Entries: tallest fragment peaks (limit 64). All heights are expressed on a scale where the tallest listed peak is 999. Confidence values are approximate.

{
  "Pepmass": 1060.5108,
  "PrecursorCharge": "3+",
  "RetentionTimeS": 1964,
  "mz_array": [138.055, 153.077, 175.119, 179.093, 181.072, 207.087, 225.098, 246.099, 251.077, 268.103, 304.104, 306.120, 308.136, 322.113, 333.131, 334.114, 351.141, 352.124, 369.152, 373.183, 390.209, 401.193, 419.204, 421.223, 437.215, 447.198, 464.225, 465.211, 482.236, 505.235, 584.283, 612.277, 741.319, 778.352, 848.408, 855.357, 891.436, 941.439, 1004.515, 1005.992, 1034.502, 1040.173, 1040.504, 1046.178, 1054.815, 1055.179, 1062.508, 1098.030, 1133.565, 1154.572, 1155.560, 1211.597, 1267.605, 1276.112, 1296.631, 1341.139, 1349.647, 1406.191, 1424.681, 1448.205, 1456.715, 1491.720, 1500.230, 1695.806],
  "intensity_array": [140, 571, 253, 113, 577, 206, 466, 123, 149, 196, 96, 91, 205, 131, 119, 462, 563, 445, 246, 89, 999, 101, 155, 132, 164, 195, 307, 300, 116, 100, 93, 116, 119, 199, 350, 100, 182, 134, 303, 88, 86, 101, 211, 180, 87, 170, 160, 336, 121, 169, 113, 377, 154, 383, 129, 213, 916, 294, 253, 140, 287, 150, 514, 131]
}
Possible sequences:
  (+43.01)-HSTIFENLANKADRDQYELLC(+57.02)LDNTR, 90%
Modified residues: carbamylation on the N-terminus and carbamidomethylation on C21; Monoisotopic mass: 3178.5102 Da; Mass error: +0.1 ppm; Explained intensity: 67%; Backbone bonds with an ion: 20 of 25; From protein: Serotransferrin (TF, P02787); Residues whose order the peaks leave open: N10-K11, A12-D13, R14-D15, C21-L22, N24-T25
Peaks accounted for:
a1	153.077
y1	175.119
b1	181.072
b2	268.103
b3-18	351.141
b3	369.152
y3-17	373.183
y3	390.209
y7-18^2	437.215
b4-18	464.225
b4	482.236
y4	505.235
y6	778.352
y13^2	848.408
b7-17	855.357
y7	891.436
y15^2	941.439
y8	1004.515
y17^2	1062.508
y18^2	1098.030
y9	1133.565
y19^2	1154.572
y20^2	1211.597
y21-17^2	1267.605
y21^2	1276.112
y10	1296.631
y22-17^2	1341.139
y22^2	1349.647
y23^2	1406.191
y11	1424.681
y24-17^2	1448.205
y24^2	1456.715
y25-17^2	1491.720
y25^2	1500.230
y13	1695.806

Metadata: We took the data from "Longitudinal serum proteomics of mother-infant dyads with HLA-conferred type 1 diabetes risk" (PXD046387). The sample analysed here came from Homo sapiens. The protein sample was treated with trypsin for digestion. The spectra come from Q Exactive HF, and fragmentation was by HCD.